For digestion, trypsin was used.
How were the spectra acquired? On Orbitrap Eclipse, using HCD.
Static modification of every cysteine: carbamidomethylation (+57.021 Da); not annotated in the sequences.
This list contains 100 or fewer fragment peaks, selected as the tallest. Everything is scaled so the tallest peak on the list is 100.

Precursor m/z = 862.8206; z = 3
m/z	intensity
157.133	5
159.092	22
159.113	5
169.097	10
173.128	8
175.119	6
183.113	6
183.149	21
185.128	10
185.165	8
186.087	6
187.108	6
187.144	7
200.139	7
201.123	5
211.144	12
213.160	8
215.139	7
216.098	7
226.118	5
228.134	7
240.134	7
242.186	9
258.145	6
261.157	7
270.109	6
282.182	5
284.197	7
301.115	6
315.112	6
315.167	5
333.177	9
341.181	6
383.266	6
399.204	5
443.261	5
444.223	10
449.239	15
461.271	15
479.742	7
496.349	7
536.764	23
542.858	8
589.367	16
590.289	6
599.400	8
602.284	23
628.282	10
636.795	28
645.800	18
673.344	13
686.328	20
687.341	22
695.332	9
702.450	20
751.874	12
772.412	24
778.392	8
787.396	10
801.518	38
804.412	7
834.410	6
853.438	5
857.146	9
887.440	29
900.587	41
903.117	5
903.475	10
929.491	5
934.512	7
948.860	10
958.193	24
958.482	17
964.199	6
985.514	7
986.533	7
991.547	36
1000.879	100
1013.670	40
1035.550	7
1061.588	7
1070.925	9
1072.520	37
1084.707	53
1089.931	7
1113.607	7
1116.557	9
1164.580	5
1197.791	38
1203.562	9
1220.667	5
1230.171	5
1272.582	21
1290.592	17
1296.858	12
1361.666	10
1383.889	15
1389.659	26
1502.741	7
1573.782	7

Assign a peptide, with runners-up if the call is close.
1) SVRGCIVDANMSVLALVVLKKGEK	almost certain

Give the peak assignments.
internal-LA-CO: 157.133
a2: 159.113
b2-H2O: 169.097
internal-LA: 185.128
internal-IV-CO: 185.165
internal-AN: 186.087
b2: 187.108
internal-IV: 213.160
internal-LK: 242.186
y2-H2O: 258.145
internal-VLA: 284.197
internal-DAN: 301.115
y3-H2O: 315.167
y3: 333.177
internal-ALVV: 383.266
y4-H2O: 443.261
b8++: 444.223
y4: 461.271
b9++: 479.742
b10++: 536.764
y10++: 542.858
y5: 589.367
y11++: 599.400
b11++: 602.284
b12-H2O++: 636.795
b12++: 645.800
b6: 673.344
b13-H2O++: 686.328
b13++: 695.332
y6: 702.450
b14++: 751.874
b7: 772.412
b15-H2O++: 778.392
b15++: 787.396
y7: 801.518
prec-NH3+++: 857.146
b8: 887.440
y8: 900.587
b9: 958.482
y9: 1013.670
b10: 1072.520
y10: 1084.707
y11: 1197.791
b11: 1203.562
b23++: 1220.667
b12-H2O: 1272.582
b12: 1290.592
y12: 1296.858
a13: 1361.666
y13: 1383.889
b13: 1389.659
b14: 1502.741
b15: 1573.782